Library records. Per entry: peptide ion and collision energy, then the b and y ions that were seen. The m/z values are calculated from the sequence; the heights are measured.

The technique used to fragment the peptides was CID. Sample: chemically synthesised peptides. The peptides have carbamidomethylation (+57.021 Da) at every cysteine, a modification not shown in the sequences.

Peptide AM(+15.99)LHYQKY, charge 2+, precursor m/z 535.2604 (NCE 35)
444.723; I=100 <b7(2+)>
760.345; I=54 <b6>
851.441; I=17 <y6>
469.223; I=16 <b4>
310.176; I=15 <y2>
601.298; I=15 <y4>
738.357; I=15 <y5>
632.286; I=13 <b5>
888.440; I=13 <b7>
219.080; I=8 <b2>
426.224; I=8 <y6(2+)>
182.081; I=7 <y1>
438.235; I=7 <y3>
499.742; I=7 <y7(2+)>
332.164; I=4 <b3>
369.682; I=3 <y5(2+)>
380.676; I=1 <b6(2+)>

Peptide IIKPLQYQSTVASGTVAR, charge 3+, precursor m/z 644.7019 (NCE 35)
661.363; I=100 <y7>
590.326; I=49 <y6>
503.294; I=45 <y5>
636.372; I=45 <b11(2+)>
789.418; I=24 <y15(2+)>
853.465; I=24 <y16(2+)>
760.431; I=22 <y8>
671.890; I=13 <b12(2+)>
715.406; I=13 <b13(2+)>
492.797; I=11 <b8(2+)>
948.511; I=11 <y10>
586.837; I=10 <b10(2+)>
861.479; I=10 <y9>
620.320; I=9 <y12(2+)>
693.466; I=9 <b6>
446.272; I=8 <y4>
843.975; I=8 <b16(2+)>
565.407; I=6 <b5>
743.917; I=6 <b14(2+)>
856.529; I=6 <b7>
345.224; I=5 <y3>
355.270; I=5 <b3>
431.243; I=5 <y9(2+)>
474.759; I=5 <y10(2+)>
984.588; I=5 <b8>
227.175; I=4 <b2>
452.323; I=4 <b4>
538.788; I=4 <y11(2+)>
794.441; I=4 <b15(2+)>
246.156; I=3 <y2>
879.493; I=3 <b17(2+)>
1172.667; I=3 <b10>
226.665; I=2 <b4(2+)>
295.666; I=2 <y6(2+)>
347.237; I=2 <b6(2+)>
428.768; I=2 <b7(2+)>
536.313; I=2 <b9(2+)>
684.349; I=2 <y13(2+)>
740.891; I=2 <y14(2+)>
910.007; I=2 <y17(2+)>
1071.620; I=2 <b9>
1076.569; I=2 <y11>
331.185; I=1 <y7(2+)>
380.719; I=1 <y8(2+)>

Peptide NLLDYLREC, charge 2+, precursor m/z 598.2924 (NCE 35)
855.367; I=100 <y6>
968.451; I=96 <y7>
341.218; I=79 <b3>
577.276; I=42 <y4>
464.192; I=41 <y3>
228.134; I=33 <b2>
888.494; I=29 <b7>
456.245; I=24 <b4>
740.340; I=21 <y5>
732.393; I=19 <b6>
1017.536; I=18 <b8>
619.309; I=13 <b5>
308.091; I=8 <y2>
509.272; I=5 <b8(2+)>
179.048; I=4 <y1>
541.271; I=3 <y8(2+)>
370.673; I=1 <y5(2+)>

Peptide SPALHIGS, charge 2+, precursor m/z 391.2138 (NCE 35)
347.698; I=100 <y7(2+)>
597.336; I=72 <y6>
338.692; I=29 <b7(2+)>
185.092; I=24 <b2>
526.298; I=21 <y5>
506.272; I=19 <b5>
256.129; I=16 <b3>
413.214; I=12 <y4>
619.356; I=12 <b6>
299.171; I=11 <y6(2+)>
276.155; I=9 <y3>
369.213; I=9 <b4>
163.071; I=5 <y2>
310.182; I=5 <b6(2+)>
676.378; I=5 <b7>
694.388; I=4 <y7>

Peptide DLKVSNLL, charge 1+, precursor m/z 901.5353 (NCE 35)
770.441; I=100 <b7>
456.282; I=41 <b4>
786.508; I=36 <y7>
673.424; I=18 <y6>
657.357; I=16 <b6>
543.314; I=13 <b5>
357.213; I=7 <b3>
545.329; I=5 <y5>
359.229; I=1 <y3>
446.261; I=1 <y4>

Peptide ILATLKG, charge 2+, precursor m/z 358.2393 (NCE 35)
489.303; I=100 <y5>
227.175; I=44 <b2>
418.266; I=7 <y4>
602.387; I=7 <y6>
320.723; I=5 <b6(2+)>
298.213; I=4 <b3>
317.218; I=2 <y3>
399.260; I=1 <b4>
512.344; I=1 <b5>

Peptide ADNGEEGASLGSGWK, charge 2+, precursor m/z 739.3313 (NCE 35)
862.442; I=100 <y9>
991.484; I=78 <y10>
534.267; I=74 <y5>
647.351; I=37 <y6>
646.299; I=34 <y13(2+)>
805.420; I=23 <y8>
477.246; I=20 <y4>
1177.548; I=17 <y12>
616.221; I=16 <b6>
390.214; I=14 <y3>
487.178; I=13 <b5>
944.396; I=13 <b10>
1120.527; I=13 <y11>
831.312; I=9 <b9>
1331.550; I=9 <b14>
744.279; I=8 <b8>
301.114; I=6 <b3>
333.192; I=6 <y2>
1001.417; I=6 <b11>
673.242; I=5 <b7>
1088.449; I=5 <b12>
560.767; I=4 <y11(2+)>
358.136; I=3 <b4>
1145.471; I=3 <b13>
589.278; I=2 <y12(2+)>
703.813; I=2 <y14(2+)>
1291.591; I=2 <y13>

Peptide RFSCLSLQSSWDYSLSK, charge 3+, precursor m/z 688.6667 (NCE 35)
676.824; I=100 <b11(2+)>
898.430; I=37 <y7>
712.351; I=28 <y6>
1072.495; I=26 <y9>
985.463; I=23 <y8>
915.928; I=21 <b15(2+)>
583.785; I=20 <b10(2+)>
496.753; I=19 <b8(2+)>
815.870; I=19 <b13(2+)>
540.269; I=18 <b9(2+)>
434.261; I=16 <y4>
734.338; I=16 <b12(2+)>
864.440; I=15 <b7>
751.356; I=14 <b6>
432.723; I=13 <b7(2+)>
597.324; I=13 <y5>
600.780; I=13 <y10(2+)>
664.324; I=13 <b5>
859.386; I=10 <b14(2+)>
959.444; I=10 <b16(2+)>
536.751; I=9 <y9(2+)>
657.322; I=9 <y11(2+)>
992.498; I=9 <b8>
449.719; I=8 <y7(2+)>
493.235; I=7 <y8(2+)>
1200.553; I=7 <y10>
234.145; I=6 <y2>
347.229; I=5 <y3>
376.181; I=5 <b6(2+)>
391.209; I=4 <b3>
551.240; I=4 <b4>
880.912; I=4 <y15(2+)>
1079.530; I=4 <b9>
757.380; I=3 <y13(2+)>
276.123; I=2 <b4(2+)>
304.177; I=2 <b2>
1166.562; I=2 <b10>
356.679; I=1 <y6(2+)>
700.838; I=1 <y12(2+)>

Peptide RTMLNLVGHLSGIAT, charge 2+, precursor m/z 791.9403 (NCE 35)
732.411; I=100 <b14(2+)>
696.893; I=83 <b13(2+)>
640.351; I=60 <b12(2+)>
828.476; I=27 <b7>
568.324; I=20 <b10(2+)>
611.840; I=18 <b11(2+)>
511.782; I=16 <b9(2+)>
1022.556; I=12 <b9>
755.405; I=11 <y8>
1135.641; I=11 <b10>
885.497; I=10 <b8>
729.408; I=7 <b6>
698.383; I=5 <y7>
616.324; I=3 <b5>
854.473; I=3 <y9>
502.281; I=2 <b4>
561.324; I=2 <y6>
967.557; I=1 <y10>
1081.600; I=1 <y11>

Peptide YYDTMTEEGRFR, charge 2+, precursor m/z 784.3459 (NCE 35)
563.769; I=100 <y9(2+)>
775.297; I=27 <b6>
621.283; I=16 <y10(2+)>
535.310; I=10 <y4>
664.353; I=8 <y5>
894.443; I=4 <y7>
1246.505; I=4 <b10>
442.161; I=3 <b3>
1241.558; I=3 <y10>
1393.573; I=3 <b11>
322.187; I=2 <y2>
327.134; I=2 <b2>
447.725; I=2 <y7(2+)>
513.245; I=2 <y8(2+)>
543.209; I=2 <b4>
702.814; I=2 <y11(2+)>
1025.483; I=2 <y8>
793.395; I=1 <y6>
1033.382; I=1 <b8>